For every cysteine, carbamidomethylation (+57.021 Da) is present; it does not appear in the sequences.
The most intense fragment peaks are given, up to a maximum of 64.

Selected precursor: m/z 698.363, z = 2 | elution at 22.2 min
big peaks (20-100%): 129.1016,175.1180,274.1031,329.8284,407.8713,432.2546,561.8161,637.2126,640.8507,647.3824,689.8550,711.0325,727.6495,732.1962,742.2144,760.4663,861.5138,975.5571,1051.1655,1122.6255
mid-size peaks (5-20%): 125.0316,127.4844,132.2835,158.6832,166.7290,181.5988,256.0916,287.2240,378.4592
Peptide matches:
#1 DGTFNTLSKKER 99%
Molecular formula: C59H98N18O21 | Backbone bonds with an ion: 8 of 11 | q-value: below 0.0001 | Protein: Small ribosomal subunit protein uS2 (rpsB, A5FJG9) | Protein's organism: Flavobacterium johnsoniae
Fragment assignments: 975.5571 = y8, 640.8507 = y11++, 274.1031 = b3, 861.5138 = y7, 561.8161 = y9++, 647.3824 = y5, 760.4663 = y6, 1122.6255 = y9, 689.8550 = p-NH3++, 175.1180 = y1, 432.2546 = y3, 256.0916 = b3-H2O

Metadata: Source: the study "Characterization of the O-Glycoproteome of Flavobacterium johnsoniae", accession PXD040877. The sample was prepared from Flavobacterium johnsoniae UW101. The sample: strain: UW101; extract: SDS-PAGE gel bands, trypsin digest. The digestion used trypsin. Run on Orbitrap Fusion Lumos.